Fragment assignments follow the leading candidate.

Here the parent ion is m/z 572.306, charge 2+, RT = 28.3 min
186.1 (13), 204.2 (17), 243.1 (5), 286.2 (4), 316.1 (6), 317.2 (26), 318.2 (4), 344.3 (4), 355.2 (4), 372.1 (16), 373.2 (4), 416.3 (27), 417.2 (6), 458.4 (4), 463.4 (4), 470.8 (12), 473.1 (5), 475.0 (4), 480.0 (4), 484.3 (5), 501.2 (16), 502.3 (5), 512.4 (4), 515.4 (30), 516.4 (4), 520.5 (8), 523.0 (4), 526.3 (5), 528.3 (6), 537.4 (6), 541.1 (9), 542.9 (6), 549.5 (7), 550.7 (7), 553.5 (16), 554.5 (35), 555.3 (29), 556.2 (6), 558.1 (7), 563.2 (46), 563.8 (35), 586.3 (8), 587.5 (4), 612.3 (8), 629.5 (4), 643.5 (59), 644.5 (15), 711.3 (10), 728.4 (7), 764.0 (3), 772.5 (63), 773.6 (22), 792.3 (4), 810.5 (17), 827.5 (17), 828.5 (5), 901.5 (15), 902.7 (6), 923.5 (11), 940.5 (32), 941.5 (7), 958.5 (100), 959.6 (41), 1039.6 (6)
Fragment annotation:
958.5,y10
772.5,y8
643.5,y7
563.2,prec-H2O^2
959.6,y10 iso1
940.5,b10
515.4,y5
416.3,y4
317.2,y3
773.6,y8 iso1
204.2,y2
827.5,b9
810.5,b9-NH3
372.1,b4
501.2,b5
901.5,y9
644.5,y7 iso1
186.1,b2
470.8,y10-H2O^2
923.5,b10-NH3
711.3,b8-NH3
586.3,y6
612.3,b7-NH3
558.1,b6
728.4,b8
902.7,y9 iso1
417.2,y4 iso1
502.3,b5 iso1
243.1,b3
484.3,b5-NH3
828.5,b9 iso1
355.2,b4-NH3
516.4,y5 iso1
480.0,y10^2
344.3,a4
373.2,b4 iso1
587.5,y6 iso1
Candidates, best first: {"NAGEEGAVVIGK": "very high"}
Elemental formula: C48H82N14O18 | Share of listed intensity explained: 74% | Bonds covered: 9 of 11 | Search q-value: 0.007 | Observed mass: 1142.597 Da | Specificity: one end was not made by the enzyme | Residues whose order the peaks leave open: N1-A2, G11-K12

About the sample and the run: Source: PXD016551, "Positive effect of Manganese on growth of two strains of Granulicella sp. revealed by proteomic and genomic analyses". The sample was obtained from Granulicella sp. The sample: strain: 5B5; genome: CP046444; material: cells (cytosolic protein extract); time: day 4 of growth; medium: PSYL5 medium. Digestion was done with trypsin. Data were collected with CID fragmentation on LTQ Orbitrap Velos. Fragments were measured at unit resolution, so match them within 0.5 m/z.